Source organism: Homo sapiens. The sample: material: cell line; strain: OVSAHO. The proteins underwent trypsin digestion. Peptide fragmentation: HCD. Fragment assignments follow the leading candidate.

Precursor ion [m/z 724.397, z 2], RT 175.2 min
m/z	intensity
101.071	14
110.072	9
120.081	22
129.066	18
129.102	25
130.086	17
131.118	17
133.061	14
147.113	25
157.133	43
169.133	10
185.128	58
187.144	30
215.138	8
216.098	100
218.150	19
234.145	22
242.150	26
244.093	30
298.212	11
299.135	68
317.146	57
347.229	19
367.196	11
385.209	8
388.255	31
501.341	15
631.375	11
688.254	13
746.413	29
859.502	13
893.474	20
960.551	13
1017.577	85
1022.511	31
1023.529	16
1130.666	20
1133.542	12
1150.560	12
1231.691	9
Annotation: 147.11 is y1+ +K, 218.15 is y2+ +A, 388.26 is y4+ +GL, 501.34 is y5+ +L, 746.41 is y7+ +NM, 859.50 is y8+ +L, 960.55 is y9+ +T, 1017.58 is y10+ +G, 1130.67 is y11+ +I, 1231.69 is y12+ +T, 216.10 is b2+ +TN, 317.15 is b3+ +T, 129.10 is y1-H2O+, 130.09 is y1-NH3+, 299.14 is b3-H2O+, 157.13 is internal LA-CO, 185.13 is internal LA, 187.14 is internal TI-CO, 215.14 is internal TI, 242.15 is internal GLA
Proposed peptide: TNTIGTLNMLGLAK picked at isotope +1
Match confidence: 90%
Close rivals: none close
Formula: C62H111N17O20S; Theoretical neutral mass: 1445.7912 Da; Share of listed intensity explained: 68%; Source protein: UDP-glucuronic acid decarboxylase 1 (UXS1, Q8NBZ7); Organism: Homo sapiens